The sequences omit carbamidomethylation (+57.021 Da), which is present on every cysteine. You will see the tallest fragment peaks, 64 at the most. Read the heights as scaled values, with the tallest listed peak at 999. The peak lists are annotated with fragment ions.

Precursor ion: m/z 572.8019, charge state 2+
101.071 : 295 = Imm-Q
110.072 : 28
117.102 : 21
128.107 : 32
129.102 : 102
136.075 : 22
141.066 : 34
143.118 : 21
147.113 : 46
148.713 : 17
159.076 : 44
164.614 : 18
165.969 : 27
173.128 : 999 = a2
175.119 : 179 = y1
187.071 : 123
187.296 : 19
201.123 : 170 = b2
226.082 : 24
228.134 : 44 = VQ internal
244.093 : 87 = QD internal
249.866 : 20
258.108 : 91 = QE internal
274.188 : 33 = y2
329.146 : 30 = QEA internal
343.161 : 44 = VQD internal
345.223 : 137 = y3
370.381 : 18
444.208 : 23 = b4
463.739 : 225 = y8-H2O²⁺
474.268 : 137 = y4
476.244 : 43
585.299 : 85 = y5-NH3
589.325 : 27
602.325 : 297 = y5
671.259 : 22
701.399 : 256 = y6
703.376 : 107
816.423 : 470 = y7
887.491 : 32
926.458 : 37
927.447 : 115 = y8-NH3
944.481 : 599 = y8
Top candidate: TVQDVQEAVR (secure)
Mods: none
Molecular formula: C47H81N15O18
Calculated monoisotopic mass: 1143.5884 Da
Mass error: +0.7 ppm
Share of listed intensity explained: 83%
Cleavages seen: 8 of 9
Precursor neutral mass: 1143.589 Da
Order taken from the database: T1-V2

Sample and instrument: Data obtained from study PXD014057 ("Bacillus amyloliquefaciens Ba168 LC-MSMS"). Sample: Bacillus amyloliquefaciens. The sample: strain: Ba168 (CGMCC 6462); material: culture supernatant proteins; medium: inorganic nitrogen medium (glucose, ammonium sulfate); time: 72 h; extract: ammonium sulfate precipitate, tryptic digest. The peptides result from digestion with trypsin. The peptides were measured on Q Exactive.